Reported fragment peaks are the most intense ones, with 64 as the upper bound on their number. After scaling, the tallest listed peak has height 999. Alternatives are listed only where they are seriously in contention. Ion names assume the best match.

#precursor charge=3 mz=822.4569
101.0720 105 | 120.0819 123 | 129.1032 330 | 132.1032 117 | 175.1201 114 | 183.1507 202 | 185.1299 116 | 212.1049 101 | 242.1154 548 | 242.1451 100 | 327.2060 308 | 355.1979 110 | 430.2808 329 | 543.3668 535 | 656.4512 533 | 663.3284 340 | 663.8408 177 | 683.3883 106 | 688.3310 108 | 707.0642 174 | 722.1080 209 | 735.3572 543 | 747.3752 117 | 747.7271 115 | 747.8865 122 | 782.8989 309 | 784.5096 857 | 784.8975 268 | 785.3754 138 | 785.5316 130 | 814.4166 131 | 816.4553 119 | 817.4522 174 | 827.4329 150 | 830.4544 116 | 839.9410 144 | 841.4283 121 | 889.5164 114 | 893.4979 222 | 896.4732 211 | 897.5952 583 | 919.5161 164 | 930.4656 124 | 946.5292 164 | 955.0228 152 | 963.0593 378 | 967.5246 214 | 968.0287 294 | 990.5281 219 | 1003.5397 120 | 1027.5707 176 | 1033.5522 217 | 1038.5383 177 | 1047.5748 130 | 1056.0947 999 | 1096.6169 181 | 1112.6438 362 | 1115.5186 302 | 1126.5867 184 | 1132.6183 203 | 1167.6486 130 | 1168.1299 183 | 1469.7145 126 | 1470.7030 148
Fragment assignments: 132.1032 y1 | 430.2808 y4 | 543.3668 y5 | 656.4512 y6 | 784.5096 y7 | 897.5952 y8 | 889.5164 y16(2+) | 963.0593 y17(2+) | 1027.5707 y18(2+) | 1056.0947 y19(2+) | 1112.6438 y20(2+) | 242.1154 b3 | 355.1979 b4 | 688.3310 b7 | 1469.7145 b14 | 735.3572 b14(2+) | 784.8975 b15(2+) | 841.4283 b16(2+) | 1096.6169 b20(2+) | 1167.6486 b22(2+) | 185.1299 y2-H2O | 1047.5748 y19-NH3(2+) | 896.4732 b17-H2O(2+) | 327.2060 a4 | 816.4553 prec-H2O(3+) | 101.0720 Q immonium | 120.0819 F immonium
Interpretation: SGPLGEFRPVNAEDVLQILRAAL, 0.99
Modifications: none | Calculated monoisotopic mass: 2464.3438 Da | Error: +2.1 ppm | Intensity explained: 56% | Bond coverage: 13 of 22 | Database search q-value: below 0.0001 | Organism: Acididesulfobacillus acetoxydans | Neutral mass: 2464.349 Da | Residues the ladder does not order: S1-P3, R8-D14

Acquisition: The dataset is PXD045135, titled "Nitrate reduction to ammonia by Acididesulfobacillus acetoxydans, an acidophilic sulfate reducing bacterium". Material from Acididesulfobacillus acetoxydans was analysed. Recorded for this sample: strain: DSM 29876; material: cells; medium: anoxic basal medium with glycerol and yeast extract; time: mid-exponential phase; treatment: sulfate as electron acceptor (20 mM sulfate). Peptides were produced with trypsin as the protease. Acquired on Orbitrap Exploris 480 with HCD.